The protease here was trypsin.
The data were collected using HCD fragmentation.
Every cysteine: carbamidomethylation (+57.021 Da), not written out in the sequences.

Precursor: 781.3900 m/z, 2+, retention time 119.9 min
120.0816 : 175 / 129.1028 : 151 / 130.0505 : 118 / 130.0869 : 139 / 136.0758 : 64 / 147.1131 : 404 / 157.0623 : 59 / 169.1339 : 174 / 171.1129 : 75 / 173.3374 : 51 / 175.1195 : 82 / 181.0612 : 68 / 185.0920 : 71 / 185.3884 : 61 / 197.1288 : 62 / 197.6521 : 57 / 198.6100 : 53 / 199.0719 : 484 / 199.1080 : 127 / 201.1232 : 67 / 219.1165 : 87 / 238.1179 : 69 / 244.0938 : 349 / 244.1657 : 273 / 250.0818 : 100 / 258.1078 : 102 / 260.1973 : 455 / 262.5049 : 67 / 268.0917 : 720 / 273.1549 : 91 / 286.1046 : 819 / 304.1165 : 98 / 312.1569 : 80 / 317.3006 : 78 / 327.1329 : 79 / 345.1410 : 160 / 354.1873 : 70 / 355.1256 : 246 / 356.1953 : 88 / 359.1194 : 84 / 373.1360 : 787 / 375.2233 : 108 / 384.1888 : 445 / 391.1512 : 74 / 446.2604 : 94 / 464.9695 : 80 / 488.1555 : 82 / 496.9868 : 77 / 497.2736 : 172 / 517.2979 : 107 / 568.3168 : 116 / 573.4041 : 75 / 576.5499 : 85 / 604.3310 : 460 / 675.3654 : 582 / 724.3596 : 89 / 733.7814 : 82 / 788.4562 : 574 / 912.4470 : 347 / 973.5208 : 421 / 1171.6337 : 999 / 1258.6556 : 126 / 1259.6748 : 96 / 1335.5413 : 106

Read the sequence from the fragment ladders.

The neutral mass is 1560.765 Da for the 2+ precursor at m/z 781.3900.

y-ion series, C-terminus onward, starting at 19.018 (water plus a proton):
y1 147.1131: +128.0953 = K
y2 260.1973: +113.0842 = L/I
y3 375.2233: +115.0260 = D
y4 446.2604: +71.0371 = A
y5 517.2979: +71.0375 = A
y6 604.3310: +87.0331 = S
y7 675.3654: +71.0344 = A
y8 788.4562: +113.0908 = L/I
y10 973.5208: +185.0646 = a gap that could be A + N, or G + Q
y12 1171.6337: +198.1129 = a gap that could be P + T
y13 1258.6556: +87.0219 = S
From the last y ion to the whole peptide (MH+): 303.12 = a gap that could be M(+15.99) + R

Reading from the N-terminal end, the b series starts at a proton (1.007):
b1 130.0505: +129.0432 = maybe E
b3 304.1165: +174.0660 = maybe S + S
b4 391.1512: +87.0347 = S

From these steps alone: [129.0432 Da][174.0660 Da]S[198.1129 Da][185.0646 Da]LASAADLK. Mass does not tell L from I, so L stands for either.

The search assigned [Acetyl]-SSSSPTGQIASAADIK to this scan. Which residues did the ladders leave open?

- [Acetyl]-S: calculated 129.043, observed 129.0432
- SS: calculated 174.064, observed 174.0660
- PT: calculated 198.100, observed 198.1129
- GQ: calculated 185.080, observed 185.0646
Calculated mass 1560.763 Da; observed 1560.765 Da.

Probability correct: 99%
Marked peaks: 129.10 -> y1-H2O, 130.05 -> b1, 130.09 -> y1-NH3, 147.11 -> y1, 171.11 -> int. PT-CO, 185.09 -> int. SP, 199.07 -> b2-H2O, 199.11 -> int. PT, 258.11 -> int. AAD, 260.20 -> y2, 286.10 -> b3-H2O, 304.12 -> b3, 345.14 -> int. SAAD, 373.14 -> b4-H2O, 375.22 -> y3, 384.19 -> int. PTGQ, 391.15 -> b4, 446.26 -> y4, 497.27 -> int. PTGQI, 517.30 -> y5, 604.33 -> y6, 675.37 -> y7, 788.46 -> y8, 973.52 -> y10, 1171.63 -> y12, 1258.66 -> y13